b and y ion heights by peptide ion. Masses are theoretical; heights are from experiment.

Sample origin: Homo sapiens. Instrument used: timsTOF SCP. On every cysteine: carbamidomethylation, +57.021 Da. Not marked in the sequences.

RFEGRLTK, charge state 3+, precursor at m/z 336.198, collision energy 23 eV
- 703.410 = 78 [y6]
- 574.367 = 44 [y5]
- 490.241 = 30 [b4]
- 433.219 = 73 [b3]
- 430.741 = 84 [b7(2+)]
- 323.675 = 100 [b5(2+)]
- 304.177 = 88 [b2]

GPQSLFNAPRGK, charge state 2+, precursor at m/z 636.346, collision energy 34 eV
- 1117.611 = 27 [y10]
- 989.553 = 30 [y9]
- 902.521 = 33 [y8]
- 815.405 = 75 [b8]
- 789.437 = 44 [y7]
- 744.367 = 45 [b7]
- 642.368 = 37 [y6]
- 630.325 = 39 [b6]
- 528.325 = 66 [y5]
- 483.256 = 46 [b5]
- 457.288 = 34 [y4]
- 370.172 = 100 [b4]
- 360.235 = 36 [y3]

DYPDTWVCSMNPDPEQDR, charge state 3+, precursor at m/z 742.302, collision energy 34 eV
- 925.378 = 60 [y15(2+)]
- 867.864 = 86 [y14(2+)]
- 817.340 = 87 [y13(2+)]
- 644.300 = 26 [y5]
- 592.225 = 52 [b5]
- 491.177 = 67 [b4]
- 376.150 = 42 [b3]
- 279.098 = 100 [b2]